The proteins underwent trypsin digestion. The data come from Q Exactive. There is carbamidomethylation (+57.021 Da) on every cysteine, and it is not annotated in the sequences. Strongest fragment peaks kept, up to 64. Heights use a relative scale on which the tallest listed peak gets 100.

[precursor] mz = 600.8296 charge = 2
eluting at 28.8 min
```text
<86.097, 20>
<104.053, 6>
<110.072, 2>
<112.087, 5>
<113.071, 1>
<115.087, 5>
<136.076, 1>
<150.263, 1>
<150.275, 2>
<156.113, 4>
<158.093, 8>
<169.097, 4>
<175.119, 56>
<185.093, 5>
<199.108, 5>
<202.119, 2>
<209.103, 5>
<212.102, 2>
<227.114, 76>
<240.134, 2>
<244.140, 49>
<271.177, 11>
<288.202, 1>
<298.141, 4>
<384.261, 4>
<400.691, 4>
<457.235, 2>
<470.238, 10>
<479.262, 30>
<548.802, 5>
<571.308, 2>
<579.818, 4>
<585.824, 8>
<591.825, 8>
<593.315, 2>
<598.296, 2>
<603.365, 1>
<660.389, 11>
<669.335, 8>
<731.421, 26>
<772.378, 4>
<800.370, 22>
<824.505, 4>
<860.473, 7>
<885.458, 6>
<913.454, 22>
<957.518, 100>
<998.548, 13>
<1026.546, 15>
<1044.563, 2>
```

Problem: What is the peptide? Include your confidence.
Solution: SRPEAGAMLLR
Estimated confidence: confident
Other candidates: nothing close

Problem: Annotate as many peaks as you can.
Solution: {"86.10": "immonium L/I", "104.05": "immonium M", "112.09": "immonium R-NH3", "158.09": "y1-NH3", "175.12": "y1", "227.11": "b2-NH3", "244.14": "b2", "271.18": "y2-NH3", "288.20": "y2", "298.14": "int PEA", "384.26": "y3-NH3", "400.69": "b8^2", "457.24": "b9^2", "470.24": "b4", "479.26": "y9^2", "548.80": "y10-NH3^2", "591.83": "precursor-H2O^2", "598.30": "b6", "603.37": "y5", "660.39": "y6", "669.34": "b7", "731.42": "y7", "772.38": "a8", "800.37": "b8", "860.47": "y8", "885.46": "a9", "913.45": "b9", "957.52": "y9", "998.55": "a10", "1026.55": "b10"}

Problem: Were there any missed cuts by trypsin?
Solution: There are none.

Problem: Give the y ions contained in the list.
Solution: y1, y2, y5, y6, y7, y8 and y9.